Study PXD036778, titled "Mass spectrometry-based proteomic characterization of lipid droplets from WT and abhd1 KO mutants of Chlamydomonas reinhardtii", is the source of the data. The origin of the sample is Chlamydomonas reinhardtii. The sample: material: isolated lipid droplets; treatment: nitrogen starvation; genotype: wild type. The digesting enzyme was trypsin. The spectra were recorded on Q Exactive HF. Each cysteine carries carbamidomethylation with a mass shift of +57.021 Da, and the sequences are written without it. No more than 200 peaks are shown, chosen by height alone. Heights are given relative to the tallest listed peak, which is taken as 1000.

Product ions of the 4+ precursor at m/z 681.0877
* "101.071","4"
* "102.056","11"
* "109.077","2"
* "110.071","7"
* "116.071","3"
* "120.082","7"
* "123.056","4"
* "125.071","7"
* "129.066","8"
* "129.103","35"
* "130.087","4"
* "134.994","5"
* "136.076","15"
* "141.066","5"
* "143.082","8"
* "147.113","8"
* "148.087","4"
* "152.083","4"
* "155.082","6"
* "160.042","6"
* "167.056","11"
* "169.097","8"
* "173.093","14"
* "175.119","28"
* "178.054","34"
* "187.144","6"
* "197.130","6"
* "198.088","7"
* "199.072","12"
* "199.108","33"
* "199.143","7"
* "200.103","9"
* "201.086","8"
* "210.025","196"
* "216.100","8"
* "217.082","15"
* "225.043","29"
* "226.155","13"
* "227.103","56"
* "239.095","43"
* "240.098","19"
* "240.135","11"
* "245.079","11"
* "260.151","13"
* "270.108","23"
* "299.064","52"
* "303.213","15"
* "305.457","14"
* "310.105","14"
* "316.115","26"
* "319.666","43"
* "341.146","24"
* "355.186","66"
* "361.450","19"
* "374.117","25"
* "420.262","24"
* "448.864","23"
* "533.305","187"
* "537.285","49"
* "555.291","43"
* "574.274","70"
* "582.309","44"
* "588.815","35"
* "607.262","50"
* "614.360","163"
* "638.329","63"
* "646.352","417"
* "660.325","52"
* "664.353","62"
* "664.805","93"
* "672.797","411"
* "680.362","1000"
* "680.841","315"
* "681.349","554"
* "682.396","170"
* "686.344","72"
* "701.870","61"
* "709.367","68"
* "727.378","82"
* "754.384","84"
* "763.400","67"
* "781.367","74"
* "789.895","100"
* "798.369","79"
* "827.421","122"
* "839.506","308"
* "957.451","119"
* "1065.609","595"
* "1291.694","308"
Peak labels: a1 at 101.071 | imm(E) at 102.056 | y1-H2O at 129.103 | y1-NH3 at 130.087 | int(AA) at 143.082 | y1 at 147.113 | int(TA-H2O) at 155.082 | int(TA) at 173.093 | int(DT-H2O) at 199.072 | int(EP-CO) at 199.108 | int(QA) at 200.103 | int(AE) at 201.086 | int(DT) at 217.082 | int(PK) at 226.155 | int(EP) at 227.103 | int(ED) at 245.079 | y2 at 303.213 | int(AED) at 316.115 | y7²⁺ at 420.262 | y9²⁺ at 533.305 | b5-H2O at 537.285 | b5 at 555.291 | y10-H2O²⁺ at 588.815 | y5 at 614.360 | b6-H2O at 638.329 | y11²⁺ at 646.352 | y12-H2O²⁺ at 701.870 | b7-H2O at 709.367 | b7 at 727.378 | y13²⁺ at 754.384 | b8-NH3 at 781.367 | y14²⁺ at 789.895 | y7 at 839.506 | y9 at 1065.609 | y11 at 1291.694
Peptide call: QQAQVTAAEDTASEPEPEPKPVDRK
How sure: high
Modified residues: none
Theoretical neutral mass: 2720.3253 Da
Explained intensity: 42%
Cleavages seen: 10 of 24
Protein: Phosphatidate cytidylyltransferase (CHLRE_03g186200v5, A0A2K3DY25)
Taxon: Chlamydomonas reinhardtii